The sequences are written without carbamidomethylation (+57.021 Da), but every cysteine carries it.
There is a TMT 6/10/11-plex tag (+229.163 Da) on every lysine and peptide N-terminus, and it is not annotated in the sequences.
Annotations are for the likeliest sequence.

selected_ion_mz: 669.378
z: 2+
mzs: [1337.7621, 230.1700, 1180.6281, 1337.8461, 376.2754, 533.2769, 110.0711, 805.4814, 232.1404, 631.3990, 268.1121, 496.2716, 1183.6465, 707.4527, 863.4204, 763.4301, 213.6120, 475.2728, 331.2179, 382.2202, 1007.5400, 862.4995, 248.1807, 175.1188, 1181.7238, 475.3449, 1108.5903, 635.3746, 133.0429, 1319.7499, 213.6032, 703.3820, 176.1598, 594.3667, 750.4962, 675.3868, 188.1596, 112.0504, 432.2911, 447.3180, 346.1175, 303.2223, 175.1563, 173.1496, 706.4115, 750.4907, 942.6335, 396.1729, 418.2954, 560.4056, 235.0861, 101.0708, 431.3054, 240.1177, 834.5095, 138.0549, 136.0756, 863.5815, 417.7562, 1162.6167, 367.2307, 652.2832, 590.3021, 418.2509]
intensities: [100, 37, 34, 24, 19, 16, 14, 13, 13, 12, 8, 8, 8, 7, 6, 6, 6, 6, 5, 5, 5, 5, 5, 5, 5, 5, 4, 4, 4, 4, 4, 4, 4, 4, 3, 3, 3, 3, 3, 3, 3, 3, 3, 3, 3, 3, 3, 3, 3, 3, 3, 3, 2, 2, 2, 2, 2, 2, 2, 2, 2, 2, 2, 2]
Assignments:
133.0429	imm(C(cam))
230.1700	tag ion
303.2223	a1
331.2179	b1
376.2754	y1
418.2509	b2
475.3449	y2
533.2769	b3
590.3021	b4
635.3746	y3
675.3868	a5
703.3820	b5
805.4814	y5
863.4204	b6
1007.5400	y7
Top hit: TSDGLCVK, probability 99%
Molecular formula: C51[13C]8H102N12[15N]2O18S
Explained intensity: 27%
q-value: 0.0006
Measured neutral mass: 1336.741 Da
Order taken from the database: none

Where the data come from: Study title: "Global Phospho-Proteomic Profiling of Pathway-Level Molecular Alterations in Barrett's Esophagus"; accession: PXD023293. Material from Homo sapiens was analysed. Enzymatic digestion was performed using trypsin. Recorded on Q Exactive HF-X. Fragments with a clear isotope pattern were recalculated as singly charged ions.